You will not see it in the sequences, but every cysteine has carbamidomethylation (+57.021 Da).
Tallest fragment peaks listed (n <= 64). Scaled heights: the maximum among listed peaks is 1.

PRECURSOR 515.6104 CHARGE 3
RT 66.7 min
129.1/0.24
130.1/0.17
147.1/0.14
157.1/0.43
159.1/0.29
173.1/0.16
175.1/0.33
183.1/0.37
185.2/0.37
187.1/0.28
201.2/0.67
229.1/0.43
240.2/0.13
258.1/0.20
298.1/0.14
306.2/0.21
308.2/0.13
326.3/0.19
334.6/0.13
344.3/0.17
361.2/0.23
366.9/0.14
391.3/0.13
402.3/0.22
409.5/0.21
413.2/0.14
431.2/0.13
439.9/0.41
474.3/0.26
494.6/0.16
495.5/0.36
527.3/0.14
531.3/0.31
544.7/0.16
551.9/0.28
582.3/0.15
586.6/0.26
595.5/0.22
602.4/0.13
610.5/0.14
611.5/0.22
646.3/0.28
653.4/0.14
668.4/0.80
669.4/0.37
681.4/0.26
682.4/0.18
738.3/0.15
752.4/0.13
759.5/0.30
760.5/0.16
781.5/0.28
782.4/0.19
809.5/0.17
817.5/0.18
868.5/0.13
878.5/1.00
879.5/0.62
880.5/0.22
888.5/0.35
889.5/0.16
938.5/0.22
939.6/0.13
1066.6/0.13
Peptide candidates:
* IDLDSLELDERVK (prob. 99%)
Modified residues: none
Chemical formula: C66H113N17O25
Calculated mass: 1543.8094 Da
Error: +0.0 ppm
Bonds covered: 9 of 12
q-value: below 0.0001
Observed mass: 1543.809 Da
Interpreted peaks:
129.1/0.24 <y1-H2O>
130.1/0.17 <?>
147.1/0.14 <y1>
157.1/0.43 <?>
159.1/0.29 <?>
173.1/0.16 <?>
175.1/0.33 <?>
183.1/0.37 <?>
185.2/0.37 <?>
187.1/0.28 <?>
201.2/0.67 <a2>
229.1/0.43 <b2>
240.2/0.13 <?>
258.1/0.20 <?>
298.1/0.14 <?>
306.2/0.21 <?>
308.2/0.13 <?>
326.3/0.19 <?>
334.6/0.13 <?>
344.3/0.17 <?>
361.2/0.23 <?>
366.9/0.14 <?>
391.3/0.13 <?>
402.3/0.22 <y3>
409.5/0.21 <?>
413.2/0.14 <?>
431.2/0.13 <?>
439.9/0.41 <y11 3+>
474.3/0.26 <?>
494.6/0.16 <?>
495.5/0.36 <?>
527.3/0.14 <?>
531.3/0.31 <y4>
544.7/0.16 <y9 2+>
551.9/0.28 <?>
582.3/0.15 <?>
586.6/0.26 <?>
595.5/0.22 <?>
602.4/0.13 <y10 2+>
610.5/0.14 <?>
611.5/0.22 <?>
646.3/0.28 <y5>
653.4/0.14 <?>
668.4/0.80 <?>
669.4/0.37 <?>
681.4/0.26 <?>
682.4/0.18 <?>
738.3/0.15 <?>
752.4/0.13 <?>
759.5/0.30 <y6>
760.5/0.16 <y6 M+1>
781.5/0.28 <?>
782.4/0.19 <?>
809.5/0.17 <?>
817.5/0.18 <?>
868.5/0.13 <?>
878.5/1.00 <?>
879.5/0.62 <?>
880.5/0.22 <?>
888.5/0.35 <y7>
889.5/0.16 <y7 M+1>
938.5/0.22 <?>
939.6/0.13 <?>
1066.6/0.13 <?>

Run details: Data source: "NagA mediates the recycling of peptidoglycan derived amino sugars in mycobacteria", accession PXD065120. The analysed material came from Mycolicibacterium smegmatis. Experimental condition: material: whole cells; medium: Middlebrook 7H9; time: mid-exponential phase (OD600 0.8); genotype: wild type. Digestion was done with trypsin. Run on Orbitrap Fusion. Low-resolution MS/MS; allow 0.5 m/z on fragment masses.